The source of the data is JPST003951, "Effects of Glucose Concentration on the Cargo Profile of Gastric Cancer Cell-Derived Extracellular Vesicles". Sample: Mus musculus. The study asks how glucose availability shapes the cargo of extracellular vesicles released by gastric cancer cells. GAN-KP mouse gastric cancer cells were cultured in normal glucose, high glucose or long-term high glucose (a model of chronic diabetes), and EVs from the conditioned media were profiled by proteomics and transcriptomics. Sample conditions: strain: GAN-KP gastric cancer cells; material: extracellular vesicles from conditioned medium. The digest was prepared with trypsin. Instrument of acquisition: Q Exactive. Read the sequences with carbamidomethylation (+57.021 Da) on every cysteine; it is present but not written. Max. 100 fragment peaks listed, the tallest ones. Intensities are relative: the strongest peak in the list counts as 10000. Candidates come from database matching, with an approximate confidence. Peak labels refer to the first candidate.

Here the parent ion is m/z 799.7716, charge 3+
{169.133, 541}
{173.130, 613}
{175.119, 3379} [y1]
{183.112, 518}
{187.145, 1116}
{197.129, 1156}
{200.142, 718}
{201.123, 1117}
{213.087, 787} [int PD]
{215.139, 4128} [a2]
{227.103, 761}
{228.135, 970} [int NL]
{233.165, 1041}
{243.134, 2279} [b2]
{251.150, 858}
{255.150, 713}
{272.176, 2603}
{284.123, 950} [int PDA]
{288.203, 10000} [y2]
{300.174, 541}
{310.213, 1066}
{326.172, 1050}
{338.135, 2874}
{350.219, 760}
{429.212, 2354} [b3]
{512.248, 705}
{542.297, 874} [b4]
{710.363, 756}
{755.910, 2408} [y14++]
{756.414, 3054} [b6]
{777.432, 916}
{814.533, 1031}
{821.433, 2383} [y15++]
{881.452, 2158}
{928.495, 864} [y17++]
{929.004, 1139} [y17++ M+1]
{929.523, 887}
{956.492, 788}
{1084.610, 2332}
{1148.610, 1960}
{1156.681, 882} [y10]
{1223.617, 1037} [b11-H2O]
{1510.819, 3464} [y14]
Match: LEWLTLMPDAANLDKVLADIR, 90%
Molecular formula: C108H177N27O32S
Bonds covered: 8 of 20
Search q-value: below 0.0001
Protein: Extended synaptotagmin-2 (Esyt2, Q3TZZ7)
Taxon: Mus musculus
Measured neutral mass: 2396.293 Da
Residues the ladder does not order: L1-E2, T5-L6, P8-A11, N12-D19